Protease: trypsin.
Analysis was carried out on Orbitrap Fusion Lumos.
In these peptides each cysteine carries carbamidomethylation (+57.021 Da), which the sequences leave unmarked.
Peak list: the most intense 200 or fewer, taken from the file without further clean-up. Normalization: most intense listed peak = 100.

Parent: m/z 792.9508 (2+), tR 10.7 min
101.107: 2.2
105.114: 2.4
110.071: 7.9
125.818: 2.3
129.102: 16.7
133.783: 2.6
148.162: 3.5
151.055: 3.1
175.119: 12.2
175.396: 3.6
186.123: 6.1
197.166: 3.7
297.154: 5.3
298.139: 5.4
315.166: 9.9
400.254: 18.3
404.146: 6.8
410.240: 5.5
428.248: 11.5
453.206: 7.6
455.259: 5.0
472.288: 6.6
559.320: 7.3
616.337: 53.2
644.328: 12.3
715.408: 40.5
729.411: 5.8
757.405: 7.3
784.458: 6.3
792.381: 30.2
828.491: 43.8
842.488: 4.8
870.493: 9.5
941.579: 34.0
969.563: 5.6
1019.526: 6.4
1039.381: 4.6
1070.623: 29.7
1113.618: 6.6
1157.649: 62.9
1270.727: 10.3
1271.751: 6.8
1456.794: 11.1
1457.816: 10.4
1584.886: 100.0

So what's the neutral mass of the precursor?
Neutral mass: 1583.887 Da; formula: (m/z − 1.00728) × 2.

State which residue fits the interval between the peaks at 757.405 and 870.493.
The interval measures 113.088 and matches leucine or isoleucine (L/I), residue mass 113.084.

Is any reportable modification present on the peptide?
No, none.

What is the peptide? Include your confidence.
KGEISELLVGSPSIR, probability 99%

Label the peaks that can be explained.
1584.886 [precursor]; 1157.649 [y11]; 616.337 [y6]; 828.491 [y8]; 715.408 [y7]; 941.579 [y9]; 1070.623 [y10]; 400.254 [a4]; 644.328 [b6]; 175.119 [y1]; 428.248 [b4]; 1456.794 [y14]; 1270.727 [y12]; 315.166 [b3]; 870.493 [b8]; 559.320 [y5]; 757.405 [b7]; 472.288 [y4]; 1113.618 [b11]; 186.123 [b2]; 729.411 [a7]; 969.563 [b9]; 410.240 [b4-H2O]; 298.139 [b3-NH3]; 297.154 [b3-H2O]; 455.259 [y4-NH3]; 101.107 [a1]

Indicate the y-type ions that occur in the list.
y1, y4, y5, y6, y7, y8, y9, y10, y11, y12 and y14.

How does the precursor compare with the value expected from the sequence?
The error is -0.8 ppm, given a calculated m/z of 792.9514.

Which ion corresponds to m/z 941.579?
m/z 941.579 represents y9, namely the last 9 residues (LLVGSPSIR), charge 1+.

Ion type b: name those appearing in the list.
b2, b3, b4, b6, b7, b8, b9 and b11.